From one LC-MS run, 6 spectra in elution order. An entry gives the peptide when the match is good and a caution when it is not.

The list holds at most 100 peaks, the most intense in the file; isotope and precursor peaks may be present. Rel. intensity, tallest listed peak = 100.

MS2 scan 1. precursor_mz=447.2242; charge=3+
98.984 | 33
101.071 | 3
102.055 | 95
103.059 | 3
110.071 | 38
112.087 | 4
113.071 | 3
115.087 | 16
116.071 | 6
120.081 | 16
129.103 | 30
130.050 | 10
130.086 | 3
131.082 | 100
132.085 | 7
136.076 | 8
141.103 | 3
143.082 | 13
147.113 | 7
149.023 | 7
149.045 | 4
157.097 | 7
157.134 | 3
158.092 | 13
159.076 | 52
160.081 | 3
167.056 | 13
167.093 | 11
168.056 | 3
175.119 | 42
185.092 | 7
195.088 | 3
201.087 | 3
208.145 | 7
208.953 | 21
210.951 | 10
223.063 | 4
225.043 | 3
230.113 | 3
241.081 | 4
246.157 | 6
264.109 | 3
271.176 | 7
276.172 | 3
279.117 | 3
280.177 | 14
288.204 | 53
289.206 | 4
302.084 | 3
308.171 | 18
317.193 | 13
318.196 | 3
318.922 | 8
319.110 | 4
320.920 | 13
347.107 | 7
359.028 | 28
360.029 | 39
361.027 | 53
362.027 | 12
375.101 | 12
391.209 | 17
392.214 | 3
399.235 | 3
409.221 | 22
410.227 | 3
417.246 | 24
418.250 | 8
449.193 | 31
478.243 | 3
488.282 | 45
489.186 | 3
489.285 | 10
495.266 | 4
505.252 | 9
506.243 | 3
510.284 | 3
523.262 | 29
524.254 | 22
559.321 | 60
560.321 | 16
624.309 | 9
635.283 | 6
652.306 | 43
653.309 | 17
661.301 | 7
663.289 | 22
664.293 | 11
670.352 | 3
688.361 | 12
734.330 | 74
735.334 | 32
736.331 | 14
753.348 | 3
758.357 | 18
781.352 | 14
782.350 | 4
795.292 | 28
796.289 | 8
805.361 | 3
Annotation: 175.119 is y1+; 288.204 is y2+; 417.246 is y3+; 488.282 is y4+; 559.321 is y5+; 688.361 is y6+; 195.088 is b1+; 308.171 is b2+; 409.221 is b3+; 523.262 is b4+; 652.306 is b5+; 781.352 is b6+; 158.092 is y1-NH3+; 271.176 is y2-NH3+; 399.235 is y3-H2O+; 670.352 is y6-H2O+; 391.209 is b3-H2O+; 505.252 is b4-H2O+; 635.283 is b5-NH3+; 167.093 is a1+; 280.177 is a2+; 495.266 is a4+; 624.309 is a5+; 102.055 is immonium E; 110.071 is immonium H; 112.087 is immonium R-NH3; 103.059 is immonium E M+1; 289.206 is y2+ M+1; 392.214 is b3-H2O+ M+1; 410.227 is b3+ M+1; 418.250 is y3+ M+1; 489.285 is y4+ M+1; 560.321 is y5+ M+1; 653.309 is b5+ M+1; 782.350 is b6+ M+1
Putative IDs:
- [Carbamidomethyl]-HLTNEEAAEIR (prob. 70%)
- H[Carbamidomethyl]LTNEEAAEIR (prob. 15%)
The site of the modification is ambiguous.

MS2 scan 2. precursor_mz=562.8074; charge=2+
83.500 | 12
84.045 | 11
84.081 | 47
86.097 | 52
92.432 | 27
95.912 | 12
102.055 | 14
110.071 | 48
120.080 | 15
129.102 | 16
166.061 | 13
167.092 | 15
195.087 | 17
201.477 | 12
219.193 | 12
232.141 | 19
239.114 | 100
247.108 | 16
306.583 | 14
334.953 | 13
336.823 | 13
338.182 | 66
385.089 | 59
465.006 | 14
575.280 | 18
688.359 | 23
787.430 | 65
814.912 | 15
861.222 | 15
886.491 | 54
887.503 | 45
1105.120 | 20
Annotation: 232.141 is y2+; 575.280 is y5+; 688.359 is y6+; 787.430 is y7+; 886.491 is y8+; 239.114 is b2+; 338.182 is b3+; 84.045 is immonium E-H2O; 86.097 is immonium L/I; 102.055 is immonium E; 110.071 is immonium H
Putative IDs:
- THVVLVEN[Deamidated]GR (prob. 95%)
Modifications: deamidation on N8
Explained intensity: 53%
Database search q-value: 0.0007

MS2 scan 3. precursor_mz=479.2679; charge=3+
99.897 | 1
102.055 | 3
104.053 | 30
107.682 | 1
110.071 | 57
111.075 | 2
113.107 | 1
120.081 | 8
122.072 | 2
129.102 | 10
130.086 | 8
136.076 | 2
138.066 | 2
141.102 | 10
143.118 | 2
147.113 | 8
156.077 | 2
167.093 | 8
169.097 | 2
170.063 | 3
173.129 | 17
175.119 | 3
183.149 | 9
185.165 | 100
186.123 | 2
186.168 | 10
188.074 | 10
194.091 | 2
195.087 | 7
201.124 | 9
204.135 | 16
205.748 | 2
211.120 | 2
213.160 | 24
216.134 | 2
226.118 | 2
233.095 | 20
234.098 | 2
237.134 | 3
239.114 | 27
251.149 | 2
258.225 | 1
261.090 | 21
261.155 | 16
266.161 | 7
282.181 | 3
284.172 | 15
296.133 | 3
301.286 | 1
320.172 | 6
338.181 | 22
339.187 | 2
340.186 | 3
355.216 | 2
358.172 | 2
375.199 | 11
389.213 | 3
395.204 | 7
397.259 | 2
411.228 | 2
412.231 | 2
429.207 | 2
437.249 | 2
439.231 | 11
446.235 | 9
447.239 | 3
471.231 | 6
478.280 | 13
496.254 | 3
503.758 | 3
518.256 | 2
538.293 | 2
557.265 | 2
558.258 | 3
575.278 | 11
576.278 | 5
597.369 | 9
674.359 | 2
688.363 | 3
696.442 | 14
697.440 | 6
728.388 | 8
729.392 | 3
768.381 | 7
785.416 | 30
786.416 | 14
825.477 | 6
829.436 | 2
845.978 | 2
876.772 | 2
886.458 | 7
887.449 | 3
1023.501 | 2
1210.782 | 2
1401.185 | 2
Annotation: no assignments
Putative IDs: no confident match

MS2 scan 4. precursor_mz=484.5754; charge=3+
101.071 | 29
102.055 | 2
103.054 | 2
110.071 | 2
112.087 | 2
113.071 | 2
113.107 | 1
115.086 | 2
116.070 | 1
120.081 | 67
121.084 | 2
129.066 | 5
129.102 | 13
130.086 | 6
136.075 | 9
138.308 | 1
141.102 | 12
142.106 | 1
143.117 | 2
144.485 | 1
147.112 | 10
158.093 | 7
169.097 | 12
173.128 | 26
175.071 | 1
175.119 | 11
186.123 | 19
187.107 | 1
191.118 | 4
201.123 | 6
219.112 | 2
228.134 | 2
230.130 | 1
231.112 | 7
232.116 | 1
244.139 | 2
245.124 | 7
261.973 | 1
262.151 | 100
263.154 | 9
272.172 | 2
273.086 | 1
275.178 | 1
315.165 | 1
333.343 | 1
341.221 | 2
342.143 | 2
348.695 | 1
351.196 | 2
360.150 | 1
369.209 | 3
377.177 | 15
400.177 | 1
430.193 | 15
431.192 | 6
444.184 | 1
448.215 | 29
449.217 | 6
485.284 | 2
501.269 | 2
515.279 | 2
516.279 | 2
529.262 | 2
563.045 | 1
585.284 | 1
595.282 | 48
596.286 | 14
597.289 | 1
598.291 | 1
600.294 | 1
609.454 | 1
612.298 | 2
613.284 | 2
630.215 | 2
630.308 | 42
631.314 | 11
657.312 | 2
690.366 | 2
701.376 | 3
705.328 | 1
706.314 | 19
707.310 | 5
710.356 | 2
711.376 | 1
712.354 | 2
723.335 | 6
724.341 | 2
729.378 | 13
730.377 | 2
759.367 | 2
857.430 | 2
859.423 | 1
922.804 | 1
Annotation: 175.119 is y1+; 262.151 is y2+; 377.177 is y3+; 448.215 is y4+; 595.282 is y5+; 723.335 is y6+; 515.279 is b4+; 630.308 is b5+; 729.378 is b6+; 857.430 is b7+; 158.093 is y1-NH3+; 244.139 is y2-H2O+; 245.124 is y2-NH3+; 360.150 is y3-NH3+; 705.328 is y6-H2O+; 706.314 is y6-NH3+; 369.209 is b3-NH3+; 612.298 is b5-H2O+; 613.284 is b5-NH3+; 712.354 is b6-NH3+; 191.118 is internal FA-CO; 219.112 is internal FA; 228.134 is internal VQ; 101.071 is immonium Q; 102.055 is immonium E; 112.087 is immonium R-NH3; 120.081 is immonium F; 121.084 is immonium F M+1; 263.154 is y2+ M+1; 449.217 is y4+ M+1; 596.286 is y5+ M+1; 597.289 is y5+ M+2; 631.314 is b5+ M+1; 724.341 is y6+ M+1; 730.377 is b6+ M+1
Putative IDs:
- [Carbamidomethyl]-SIKEDVQFADSR (prob. 30%)
- SIK[Carbamidomethyl]EDVQFADSR (prob. 25%)
- SIKE[Carbamidomethyl]DVQFADSR (prob. 15%)
The site of the modification is ambiguous.

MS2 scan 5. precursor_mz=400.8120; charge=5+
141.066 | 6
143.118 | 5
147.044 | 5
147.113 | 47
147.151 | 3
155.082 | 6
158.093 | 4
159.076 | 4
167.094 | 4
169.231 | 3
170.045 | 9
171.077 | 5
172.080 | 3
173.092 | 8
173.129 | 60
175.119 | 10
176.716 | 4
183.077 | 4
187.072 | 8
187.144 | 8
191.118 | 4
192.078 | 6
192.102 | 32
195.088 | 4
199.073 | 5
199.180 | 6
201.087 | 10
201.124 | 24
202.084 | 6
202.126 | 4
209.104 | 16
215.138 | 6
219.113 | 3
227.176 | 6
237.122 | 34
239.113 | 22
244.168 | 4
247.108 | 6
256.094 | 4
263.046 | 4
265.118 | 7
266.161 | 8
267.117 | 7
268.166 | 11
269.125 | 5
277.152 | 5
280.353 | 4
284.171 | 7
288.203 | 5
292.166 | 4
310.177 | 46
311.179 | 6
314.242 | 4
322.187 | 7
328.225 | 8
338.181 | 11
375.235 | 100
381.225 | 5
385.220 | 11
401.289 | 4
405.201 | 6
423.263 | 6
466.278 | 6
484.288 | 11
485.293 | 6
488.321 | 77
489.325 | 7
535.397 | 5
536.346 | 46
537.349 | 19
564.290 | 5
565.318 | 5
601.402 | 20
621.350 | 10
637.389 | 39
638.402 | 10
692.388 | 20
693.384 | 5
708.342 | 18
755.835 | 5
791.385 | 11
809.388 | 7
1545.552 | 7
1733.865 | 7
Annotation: 147.113 is y1+; 284.171 is y2+; 385.220 is y3+; 484.288 is y4+; 621.350 is y5+; 692.388 is y6+; 708.342 is b5+; 809.388 is b6+; 405.201 is b6++; 266.161 is y2-H2O+; 466.278 is y4-H2O+; 338.181 is y6-NH3++; 269.125 is b2-NH3+; 381.225 is b3-H2O+; 191.118 is b3-H2O++; 791.385 is b6-H2O+; 485.293 is y4+ M+1
Putative IDs:
- ERLH[Carbamidomethyl]DTIGESLAHVTHK (prob. 70%)
- ERLHD[Carbamidomethyl]TIGESLAHVTHK (prob. 20%)
The site of the modification is ambiguous.

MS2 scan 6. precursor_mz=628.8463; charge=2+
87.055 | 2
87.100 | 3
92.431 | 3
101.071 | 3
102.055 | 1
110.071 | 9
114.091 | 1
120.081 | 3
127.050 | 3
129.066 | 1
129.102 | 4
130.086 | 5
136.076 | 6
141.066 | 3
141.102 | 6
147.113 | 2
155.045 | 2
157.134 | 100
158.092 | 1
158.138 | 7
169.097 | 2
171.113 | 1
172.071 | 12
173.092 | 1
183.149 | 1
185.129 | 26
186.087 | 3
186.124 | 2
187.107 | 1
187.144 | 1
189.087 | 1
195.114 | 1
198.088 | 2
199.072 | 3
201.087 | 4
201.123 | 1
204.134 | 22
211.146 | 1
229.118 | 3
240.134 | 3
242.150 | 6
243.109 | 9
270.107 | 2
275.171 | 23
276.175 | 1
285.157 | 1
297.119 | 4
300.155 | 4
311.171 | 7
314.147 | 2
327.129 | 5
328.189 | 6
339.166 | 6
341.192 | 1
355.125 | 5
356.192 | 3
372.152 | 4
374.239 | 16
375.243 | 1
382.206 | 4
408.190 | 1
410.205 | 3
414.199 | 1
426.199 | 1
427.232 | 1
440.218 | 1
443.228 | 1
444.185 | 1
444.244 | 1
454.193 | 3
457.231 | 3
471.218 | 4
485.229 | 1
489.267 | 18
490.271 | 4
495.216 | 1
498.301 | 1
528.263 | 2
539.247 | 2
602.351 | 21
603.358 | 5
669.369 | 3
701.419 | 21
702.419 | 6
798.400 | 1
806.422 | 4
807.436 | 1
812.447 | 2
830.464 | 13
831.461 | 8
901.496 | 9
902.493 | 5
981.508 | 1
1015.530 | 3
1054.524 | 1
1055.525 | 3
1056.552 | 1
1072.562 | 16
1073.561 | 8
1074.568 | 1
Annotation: no assignments
Putative IDs: none found

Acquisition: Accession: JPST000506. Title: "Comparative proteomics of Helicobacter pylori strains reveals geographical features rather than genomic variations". Experimental condition: organism: Helicobacter pylori. Digestion was done with trypsin.